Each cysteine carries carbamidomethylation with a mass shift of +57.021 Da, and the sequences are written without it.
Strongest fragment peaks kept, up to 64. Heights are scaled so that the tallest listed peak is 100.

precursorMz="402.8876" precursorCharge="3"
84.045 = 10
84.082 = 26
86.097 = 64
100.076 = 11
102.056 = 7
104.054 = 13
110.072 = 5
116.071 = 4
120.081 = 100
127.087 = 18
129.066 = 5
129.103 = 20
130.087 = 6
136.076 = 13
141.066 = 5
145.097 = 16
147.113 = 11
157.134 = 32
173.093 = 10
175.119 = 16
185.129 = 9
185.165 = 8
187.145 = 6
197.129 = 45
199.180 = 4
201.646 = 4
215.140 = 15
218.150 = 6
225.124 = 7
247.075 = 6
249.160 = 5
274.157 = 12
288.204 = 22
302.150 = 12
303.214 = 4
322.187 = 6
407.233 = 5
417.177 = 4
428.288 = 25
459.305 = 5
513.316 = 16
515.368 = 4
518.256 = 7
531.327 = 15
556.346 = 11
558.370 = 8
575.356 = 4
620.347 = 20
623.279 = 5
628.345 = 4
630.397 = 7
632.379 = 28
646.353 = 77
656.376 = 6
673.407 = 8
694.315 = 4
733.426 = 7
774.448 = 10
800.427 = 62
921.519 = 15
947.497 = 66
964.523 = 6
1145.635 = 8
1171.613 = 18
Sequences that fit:
#1 ELFK[Carbamyl]DEVRK, probability 0.65
#2 [Carbamyl]-ELFKDEVRK, probability 0.05
Precursor neutral mass: 1205.641 Da
Peak identities, assuming the first: 84.045 (imm E-H2O), 84.082 (imm K-NH3), 86.097 (imm L/I), 102.056 (a1), 120.081 (imm F), 129.103 (y1-H2O), 130.087 (y1-NH3), 147.113 (y1), 201.646 (y3^2), 215.140 (a2), 225.124 (b2-H2O), 303.214 (y2), 513.316 (y4-H2O), 531.327 (y4), 628.345 (y5-H2O), 646.353 (y5), 800.427 (y6-NH3), 947.497 (y7-NH3), 964.523 (y7)

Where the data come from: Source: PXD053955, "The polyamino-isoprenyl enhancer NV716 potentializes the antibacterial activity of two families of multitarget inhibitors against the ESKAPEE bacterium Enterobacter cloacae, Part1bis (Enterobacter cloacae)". The biological material was derived from Enterobacter cloacae. Proteolysis was carried out with trypsin. Instrument used: Q Exactive Plus. Note that fragments of known charge are reported as if singly charged.